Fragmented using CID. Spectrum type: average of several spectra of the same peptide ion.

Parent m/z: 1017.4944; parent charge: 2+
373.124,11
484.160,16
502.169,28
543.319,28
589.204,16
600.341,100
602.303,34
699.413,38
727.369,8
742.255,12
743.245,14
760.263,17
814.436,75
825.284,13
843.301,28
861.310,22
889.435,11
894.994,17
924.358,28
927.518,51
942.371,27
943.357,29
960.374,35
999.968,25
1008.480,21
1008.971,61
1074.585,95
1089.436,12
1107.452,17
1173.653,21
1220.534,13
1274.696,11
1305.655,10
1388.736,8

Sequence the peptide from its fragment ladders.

A precursor at m/z 1017.4944 with charge 2+ means a neutral mass of 2032.974 Da.

Stepping through the y ions from the C-terminus, beginning from water plus a proton (19.018):
y? 543.319: +524.301 = a gap, not read here
y? 600.341: +57.022 = G
y? 699.413: +99.072 = V
y? 814.436: +115.023 = D
y? 927.518: +113.082 = L/I
y? 1074.585: +147.067 = F
y? 1173.653: +99.068 = V
y? 1274.696: +101.043 = T
y? 1388.736: +114.040 = N
Gap from the last y ion to MH+: 645.25 = a gap, not read here

In the b series, reading runs from the N-terminus and begins at a proton (1.007):
b? 373.124: +372.117 = a gap, not read here
b? 502.169: +129.045 = E
b? 589.204: +87.035 = S
b? 760.263: +171.059 = tentatively G + N, order unknown
b? 861.310: +101.047 = T
b? 960.374: +99.064 = V
b? 1107.452: +147.078 = F
b? 1220.534: +113.082 = L/I

Given the precursor mass, the b ion at 589.204 and the y ion at 1388.736 break bonds that are 57.05 apart: G

The steps fix <372.117>ESGNTVFLDVG<524.301>, where a mass stands for residues that they leave open. L is written for L/I.

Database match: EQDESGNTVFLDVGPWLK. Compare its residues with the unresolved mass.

Gap 372.117 -> EQD (372.128)
Gap 524.301 -> PWLK (524.311)
Peptide mass: 2032.974 Da (calculated).

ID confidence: 99%
Labelled peaks: 600.341 [y(5)] | 1074.585 [y(9)] | 814.436 [y(7)] | 1008.971 [parent-NH3 2+] | 927.518 [y(8)] | 699.413 [y(6)] | 960.374 [b(9)] | 943.357 [b(9)-NH3] | 843.301 [b(8)-H2O] | 543.319 [y(4)] | 502.169 [b(4)] | 942.371 [b(9)-H2O] | 861.310 [b(8)] | 1008.480 [parent-H2O 2+] | 1173.653 [y(10)] | 760.263 [b(7)] | 1107.452 [b(10)] | 589.204 [b(5)] | 484.160 [b(4)-H2O] | 743.245 [b(7)-NH3] | 1220.534 [b(11)] | 742.255 [b(7)-H2O] | 1089.436 [b(10)-H2O] | 1274.696 [y(11)] | 373.124 [b(3)] | 1388.736 [y(12)]